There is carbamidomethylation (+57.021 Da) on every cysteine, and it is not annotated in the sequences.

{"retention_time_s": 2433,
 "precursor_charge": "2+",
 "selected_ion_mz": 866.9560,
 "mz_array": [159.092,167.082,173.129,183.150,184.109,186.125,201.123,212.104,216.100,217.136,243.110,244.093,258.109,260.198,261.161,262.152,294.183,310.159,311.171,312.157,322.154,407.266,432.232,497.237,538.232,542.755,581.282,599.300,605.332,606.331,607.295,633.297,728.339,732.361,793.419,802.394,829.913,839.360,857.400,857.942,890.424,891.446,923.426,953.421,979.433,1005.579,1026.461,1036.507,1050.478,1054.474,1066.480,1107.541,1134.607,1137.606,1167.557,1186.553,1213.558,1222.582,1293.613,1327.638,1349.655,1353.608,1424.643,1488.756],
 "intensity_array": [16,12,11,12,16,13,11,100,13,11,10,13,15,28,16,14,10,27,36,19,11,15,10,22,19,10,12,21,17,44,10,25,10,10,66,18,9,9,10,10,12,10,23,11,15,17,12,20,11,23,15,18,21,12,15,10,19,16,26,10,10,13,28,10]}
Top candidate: FPK[Biotin]EEINELFLK
How sure: 0.85
Competing matches: -
PTMs: biotinylation on K3 | Elemental formula: C82H125N17O22S | Precursor error: +4.0 ppm | Explained intensity: 24% | Bond coverage: 9 of 11 | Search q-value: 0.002 | Neutral mass: 1731.897 Da | Order not shown by the fragments: I6-N7, L11-K12
What each peak is: 217.136: a2+ | 260.198: y2+ | 407.266: y3+ | 542.755: b7++ | 581.282: b3-H2O+ | 599.300: b3+ | 728.339: b4+ | 793.419: y11++ | 839.360: b5-H2O+ | 857.400: b5+ | 857.942: p-H2O++ | 1005.579: y8+ | 1134.607: y9+ | 1213.558: b8+ | 1488.756: y10+

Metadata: Cleaved with trypsin. Fragmentation was carried out by HCD.